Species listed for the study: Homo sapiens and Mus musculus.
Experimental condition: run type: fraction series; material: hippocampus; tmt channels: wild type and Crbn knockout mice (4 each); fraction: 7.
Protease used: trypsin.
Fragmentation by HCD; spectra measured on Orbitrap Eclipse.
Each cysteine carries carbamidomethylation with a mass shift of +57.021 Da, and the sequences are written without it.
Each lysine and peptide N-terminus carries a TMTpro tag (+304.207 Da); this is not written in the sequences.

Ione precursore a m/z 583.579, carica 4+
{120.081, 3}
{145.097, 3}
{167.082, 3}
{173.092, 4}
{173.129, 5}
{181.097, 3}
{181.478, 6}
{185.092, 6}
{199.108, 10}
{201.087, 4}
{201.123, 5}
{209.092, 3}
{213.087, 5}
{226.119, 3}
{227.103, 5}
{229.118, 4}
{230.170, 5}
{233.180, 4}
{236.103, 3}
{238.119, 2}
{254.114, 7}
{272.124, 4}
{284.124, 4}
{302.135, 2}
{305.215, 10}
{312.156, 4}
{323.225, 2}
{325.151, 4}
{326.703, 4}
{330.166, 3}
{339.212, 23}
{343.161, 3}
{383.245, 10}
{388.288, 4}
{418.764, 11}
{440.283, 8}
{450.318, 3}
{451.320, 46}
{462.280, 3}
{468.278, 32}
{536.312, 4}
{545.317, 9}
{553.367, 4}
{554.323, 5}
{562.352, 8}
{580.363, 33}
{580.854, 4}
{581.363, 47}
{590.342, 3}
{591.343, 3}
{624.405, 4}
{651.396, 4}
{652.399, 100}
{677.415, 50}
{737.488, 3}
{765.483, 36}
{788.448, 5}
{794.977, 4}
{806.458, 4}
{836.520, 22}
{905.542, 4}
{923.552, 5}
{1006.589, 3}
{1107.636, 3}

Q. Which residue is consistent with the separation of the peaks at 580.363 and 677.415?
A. Delta = 97.052; match: proline (P) (residue mass 97.053).

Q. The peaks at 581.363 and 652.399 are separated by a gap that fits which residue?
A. Measured gap 71.036 versus residue mass 71.037: a match to alanine (A).

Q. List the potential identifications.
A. YIAIASTTVETAEPEK [99%]

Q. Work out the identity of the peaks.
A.
mz,ion
652.399,b3
677.415,y3
581.363,b2
451.320,y1
765.483,b4
580.363,y2
468.278,b1
339.212,y3++
836.520,b5
305.215,intact tag
199.108,int(EP-CO)
562.352,y2-H2O
440.283,a1
173.129,int(TV-CO)
227.103,int(EP)
201.123,int(TV)
923.552,b6
788.448,y4-H2O
201.087,int(AE)
624.405,a3
312.156,int(TVE-H2O)
905.542,b6-H2O
229.118,int(VE)
173.092,int(TA)
553.367,a2
284.124,int(ETA-H2O)
806.458,y4
737.488,a4
1006.589,b7-H2O
330.166,int(TVE)
209.092,int(EP-H2O)
1107.636,b8-H2O
145.097,int(TA-CO)
302.135,int(ETA)

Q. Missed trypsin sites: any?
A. The peptide contains none.

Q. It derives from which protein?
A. Rab GDP dissociation inhibitor alpha (Gdi1, P50396, Mus musculus), residues 349 to 364.

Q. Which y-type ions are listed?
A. y1, y2, y3 and y4.

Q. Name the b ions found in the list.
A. b1, b2, b3, b4, b5 and b6.